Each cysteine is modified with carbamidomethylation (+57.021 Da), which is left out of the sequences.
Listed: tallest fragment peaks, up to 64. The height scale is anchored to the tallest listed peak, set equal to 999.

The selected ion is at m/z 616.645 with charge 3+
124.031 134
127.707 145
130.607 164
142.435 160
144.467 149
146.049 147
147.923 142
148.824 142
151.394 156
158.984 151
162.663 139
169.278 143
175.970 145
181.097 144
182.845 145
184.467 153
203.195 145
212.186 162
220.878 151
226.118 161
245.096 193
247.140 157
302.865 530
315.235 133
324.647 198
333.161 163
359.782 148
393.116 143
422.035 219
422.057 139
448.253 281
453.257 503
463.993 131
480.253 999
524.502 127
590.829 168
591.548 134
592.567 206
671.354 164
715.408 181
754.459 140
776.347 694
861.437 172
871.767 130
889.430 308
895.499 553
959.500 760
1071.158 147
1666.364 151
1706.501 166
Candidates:
  RNS(+79.97)LPQIPM(+15.99)LNLEAR (90%)
Modifications: phosphorylation on S3 and oxidation on M9; Theoretical neutral mass: 1846.9125 Da; Backbone bonds with an ion: 4 of 14; Protein match: Protein-tyrosine kinase 2-beta (PTK2B, Q14289); Protein's organism: Homo sapiens; Order not shown by the fragments: R1-P5, P8-M9, L10-R15
Fragment matches: 715.408 is y6+, 959.500 is y8+ +PM(+15.99), 480.253 is y8++, 324.647 is b5++, 776.347 is b6+ +Q, 889.430 is b7+ +I, 895.499 is y8-CH4SO+, 448.253 is y8-CH4SO++, 453.257 is b4-H3PO4+, 861.437 is a7+

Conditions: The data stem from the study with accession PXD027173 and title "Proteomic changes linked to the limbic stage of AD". The sample analysed here came from Homo sapiens. Experimental condition: material: brain tissue, entorhinal cortex; clinical group: Alzheimer's disease (Braak stage III-IV); extract: Fe(III)-IMAC phosphopeptide enrichment. Enzymatic digestion was performed using trypsin. Setup: Q Exactive HF, HCD.